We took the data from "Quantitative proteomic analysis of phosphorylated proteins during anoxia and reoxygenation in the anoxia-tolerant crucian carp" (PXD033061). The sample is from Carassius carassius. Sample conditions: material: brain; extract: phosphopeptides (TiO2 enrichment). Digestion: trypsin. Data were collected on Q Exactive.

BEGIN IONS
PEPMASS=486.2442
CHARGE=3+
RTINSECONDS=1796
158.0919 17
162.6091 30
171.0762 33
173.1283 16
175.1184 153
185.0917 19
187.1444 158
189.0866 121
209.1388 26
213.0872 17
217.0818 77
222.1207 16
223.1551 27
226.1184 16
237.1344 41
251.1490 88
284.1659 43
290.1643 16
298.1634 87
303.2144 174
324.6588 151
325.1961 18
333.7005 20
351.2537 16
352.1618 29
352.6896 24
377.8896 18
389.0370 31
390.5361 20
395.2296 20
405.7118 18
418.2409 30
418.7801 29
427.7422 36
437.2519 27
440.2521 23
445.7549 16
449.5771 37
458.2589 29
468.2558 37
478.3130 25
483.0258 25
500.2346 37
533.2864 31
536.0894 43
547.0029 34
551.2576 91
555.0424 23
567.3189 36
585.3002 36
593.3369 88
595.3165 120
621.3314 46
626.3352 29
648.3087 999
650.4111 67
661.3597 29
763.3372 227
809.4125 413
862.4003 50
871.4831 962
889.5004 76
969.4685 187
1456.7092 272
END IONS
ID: SEKLHVDPDNFR
Confidence: 99%
Chemical formula: C63H97N19O21 | Error: +0.1 ppm | Cleavages seen: 7 of 11 | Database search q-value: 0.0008 | Neutral mass: 1455.711 Da | Peptide ends: one end was not made by the enzyme | Order not fixed by the main ion series: S1-E2, K3-L4, D9-F11
What each peak is: y1 +R (175.12) | y4 +DNF (551.26) | y5 +P (648.31) | y5(2+) (324.66) | y6 +D (763.34) | y7 +V (862.40) | y8(2+) +H (500.23) | b2 +SE (217.08) | b4 +KL (458.26) | b5 +H (595.32) | b5(2+) (298.16) | b7 +VD (809.41) | y1-NH3 (158.09) | b4-H2O (440.25) | a2 (189.09) | precursor (1456.71) | internal DP-CO (185.09) | internal HV-CO (209.14) | internal DP (213.09) | internal LH-CO (223.16) | internal HV (237.13) | internal LH (251.15) | internal HVD (352.16) | internal KLHV (478.31)